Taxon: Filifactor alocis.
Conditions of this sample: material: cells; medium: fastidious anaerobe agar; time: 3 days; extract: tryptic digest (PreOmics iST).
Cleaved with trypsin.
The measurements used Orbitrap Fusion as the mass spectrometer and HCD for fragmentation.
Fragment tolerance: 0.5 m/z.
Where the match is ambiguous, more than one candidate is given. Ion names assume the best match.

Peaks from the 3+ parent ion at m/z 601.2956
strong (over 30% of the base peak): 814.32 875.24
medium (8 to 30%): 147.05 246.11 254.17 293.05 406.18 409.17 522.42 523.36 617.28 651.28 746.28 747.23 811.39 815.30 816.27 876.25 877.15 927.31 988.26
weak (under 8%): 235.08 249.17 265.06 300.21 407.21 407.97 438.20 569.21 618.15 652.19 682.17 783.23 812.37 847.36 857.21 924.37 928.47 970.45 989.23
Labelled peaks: y1 at 147.05, y2 at 246.11, b2 at 254.17, y3 at 409.17, b7²⁺ at 438.20, y4 at 522.42, y4 M+1 at 523.36, b5 at 617.28, b5 M+1 at 618.15, y5 at 651.28, y5 M+1 at 652.19, b6 at 746.28, b6 M+1 at 747.23, y6 at 814.32, y6 M+1 at 815.30, b7-H2O at 857.21, b7 at 875.24, b7 M+1 at 876.25, y7 at 927.31, y7 M+1 at 928.47, b8-H2O at 970.45, b8 at 988.26, b8 M+1 at 989.23
Candidate: RPM(ox)TDEEIYELYVK, probability 0.99
Precursor mass error: +2.5 ppm | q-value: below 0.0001 | From protein: N-acetyl-gamma-glutamyl-phosphate reductase (argC, D6GTX7) | Location: 255-268 | Organism: Filifactor alocis | Precursor neutral mass: 1800.865 Da | Residues whose order the peaks leave open: R1-P2, M3-D5